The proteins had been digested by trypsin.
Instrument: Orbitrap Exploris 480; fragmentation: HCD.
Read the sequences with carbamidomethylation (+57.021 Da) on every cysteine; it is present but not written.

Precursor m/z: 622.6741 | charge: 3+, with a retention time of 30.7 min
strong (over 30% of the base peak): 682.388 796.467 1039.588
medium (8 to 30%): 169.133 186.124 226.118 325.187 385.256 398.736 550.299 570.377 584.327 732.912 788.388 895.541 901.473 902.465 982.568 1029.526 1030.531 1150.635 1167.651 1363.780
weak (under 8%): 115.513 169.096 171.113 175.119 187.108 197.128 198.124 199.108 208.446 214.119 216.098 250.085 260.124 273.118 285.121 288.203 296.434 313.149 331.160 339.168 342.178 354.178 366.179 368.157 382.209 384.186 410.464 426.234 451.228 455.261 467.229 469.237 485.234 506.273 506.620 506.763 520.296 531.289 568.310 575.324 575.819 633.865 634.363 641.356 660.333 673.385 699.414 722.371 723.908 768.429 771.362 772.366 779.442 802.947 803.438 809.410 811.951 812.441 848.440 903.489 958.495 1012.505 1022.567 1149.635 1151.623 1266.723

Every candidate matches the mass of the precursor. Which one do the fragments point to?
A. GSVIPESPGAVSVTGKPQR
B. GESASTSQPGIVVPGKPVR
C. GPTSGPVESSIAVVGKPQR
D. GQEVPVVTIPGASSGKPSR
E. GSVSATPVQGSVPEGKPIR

Select E (GSVSATPVQGSVPEGKPIR).

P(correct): 0.99
Peaks accounted for:
175.119: y1
288.203: y2
385.256: y3
570.377: y5
699.414: y6
796.467: y7
398.736: y7++
895.541: y8
982.568: y9
1039.588: y10
520.296: y10++
1167.651: y11
584.327: y11++
1266.723: y12
633.865: y12++
1363.780: y13
682.388: y13++
732.912: y14++
768.429: y15++
811.951: y16++
331.160: b4
779.442: y7-NH3
1022.567: y10-NH3
1149.635: y11-H2O
1150.635: y11-NH3
575.324: y11-H2O++
575.819: y11-NH3++
673.385: y13-H2O++
723.908: y14-H2O++
802.947: y16-H2O++
803.438: y16-NH3++
226.118: b3-H2O
313.149: b4-H2O
384.186: b5-H2O
485.234: b6-H2O
809.410: b9-H2O
169.096: internal-SV-H2O
169.133: internal-PV-CO
171.113: internal-TP-CO
186.124: internal-GK
187.108: internal-SV
197.128: internal-PV
199.108: internal-TP
260.124: internal-SAT
273.118: internal-QGS
325.187: internal-PVQ
382.209: internal-PVQG
426.234: internal-TPVQ
469.237: internal-PVQGS
568.310: internal-PVQGSV
634.363: y12++ iso1